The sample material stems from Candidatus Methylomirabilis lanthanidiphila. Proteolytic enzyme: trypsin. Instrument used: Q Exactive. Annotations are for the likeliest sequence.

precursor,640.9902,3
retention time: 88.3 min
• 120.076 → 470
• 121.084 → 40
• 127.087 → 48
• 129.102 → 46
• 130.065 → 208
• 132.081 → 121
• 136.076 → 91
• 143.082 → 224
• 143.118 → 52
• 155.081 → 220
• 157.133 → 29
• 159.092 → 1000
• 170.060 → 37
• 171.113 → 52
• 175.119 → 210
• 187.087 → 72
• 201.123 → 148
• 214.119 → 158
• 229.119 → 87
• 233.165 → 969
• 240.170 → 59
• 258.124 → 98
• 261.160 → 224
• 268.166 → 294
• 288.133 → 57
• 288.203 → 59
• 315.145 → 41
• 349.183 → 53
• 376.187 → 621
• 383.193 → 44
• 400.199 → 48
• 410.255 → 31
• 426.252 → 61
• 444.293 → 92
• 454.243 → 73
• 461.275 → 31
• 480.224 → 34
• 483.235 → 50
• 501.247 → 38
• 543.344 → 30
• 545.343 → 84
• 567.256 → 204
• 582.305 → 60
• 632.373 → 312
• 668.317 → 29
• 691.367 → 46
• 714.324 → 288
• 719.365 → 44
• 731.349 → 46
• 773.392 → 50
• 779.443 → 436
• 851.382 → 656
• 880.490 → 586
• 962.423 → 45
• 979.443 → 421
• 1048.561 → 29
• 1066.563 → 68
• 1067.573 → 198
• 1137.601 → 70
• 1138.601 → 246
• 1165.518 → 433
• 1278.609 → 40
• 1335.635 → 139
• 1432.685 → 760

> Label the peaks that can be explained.
W immonium = 159.092, a2+ = 233.165, y12+ = 1432.685, y7+ = 851.382, b3+ = 376.187, y9+ = 1165.518, y8+ = 979.443, internal-LPG = 268.166, y6+ = 714.324, b2+ = 261.160, internal-PG = 155.081, y1+ = 175.119, y5+ = 567.256, internal-ID-CO = 201.123, y11+ = 1335.635, internal-ID = 229.119, internal-PGLW = 454.243, internal-PGLWQ = 582.305, y3+ = 349.183, internal-GL-CO = 143.118, internal-GL = 171.113, y13++ = 773.392, internal-PG-CO = 127.087, y8-NH3+ = 962.423, internal-PGLWQH = 719.365, internal-DLPG = 383.193, internal-WQ = 315.145, y10+ = 1278.609, y4+ = 480.224, y11++ = 668.317

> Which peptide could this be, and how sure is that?
FIDLPGLWQHFSMSSR 99%

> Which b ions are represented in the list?
b2 and b3.

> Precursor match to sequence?
The mass error is +7.0 ppm, as the calculated m/z is 640.9857.

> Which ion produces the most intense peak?
The peak at m/z 159.092 is W immonium: the immonium ion of tryptophan.

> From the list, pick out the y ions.
y1, y3, y4, y5, y6, y7, y8, y9, y10, y11, y12 and y13.